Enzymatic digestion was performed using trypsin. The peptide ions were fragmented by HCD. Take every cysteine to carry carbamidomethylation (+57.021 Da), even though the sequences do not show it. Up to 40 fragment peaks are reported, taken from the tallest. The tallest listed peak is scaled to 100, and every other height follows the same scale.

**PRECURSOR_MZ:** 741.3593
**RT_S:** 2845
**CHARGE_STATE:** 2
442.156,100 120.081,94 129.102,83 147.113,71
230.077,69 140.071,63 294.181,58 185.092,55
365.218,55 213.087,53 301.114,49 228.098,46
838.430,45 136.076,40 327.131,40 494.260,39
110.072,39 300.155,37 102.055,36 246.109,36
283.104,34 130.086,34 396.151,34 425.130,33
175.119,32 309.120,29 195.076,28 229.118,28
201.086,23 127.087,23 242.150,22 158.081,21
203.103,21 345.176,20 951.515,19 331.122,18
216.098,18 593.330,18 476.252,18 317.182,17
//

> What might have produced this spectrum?
ETNDAISSAVEAFK (prob. 0.99)

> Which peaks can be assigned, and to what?
102.055 a1; 120.081 Imm-F; 129.102 y1-H2O; 130.086 y1-NH3; 147.113 y1; 201.086 internal EA; 203.103 a2; 213.087 b2-H2O; 216.098 internal TN; 228.098 internal SSA-H2O; 229.118 internal VE; 230.077 internal ND; 246.109 internal SSA; 294.181 y2; 300.155 internal DAI; 301.114 internal NDA; 327.131 b3-H2O; 331.122 internal TND; 345.176 internal SSAV; 365.218 y3; 442.156 b4-H2O; 476.252 y4-H2O; 494.260 y4; 593.330 y5; 838.430 y8; 951.515 y9

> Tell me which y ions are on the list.
y1, y2, y3, y4, y5, y8 and y9.

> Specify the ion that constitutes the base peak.
The peak at m/z 442.156 belongs to b4-H2O, i.e. the first 4 residues (ETND), charge 1+ after loss of water.

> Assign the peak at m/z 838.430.
m/z: 838.430 | Ion: y8 | Description: the last 8 residues (SSAVEAFK), charge 1+

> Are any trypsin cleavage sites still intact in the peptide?
The peptide contains none.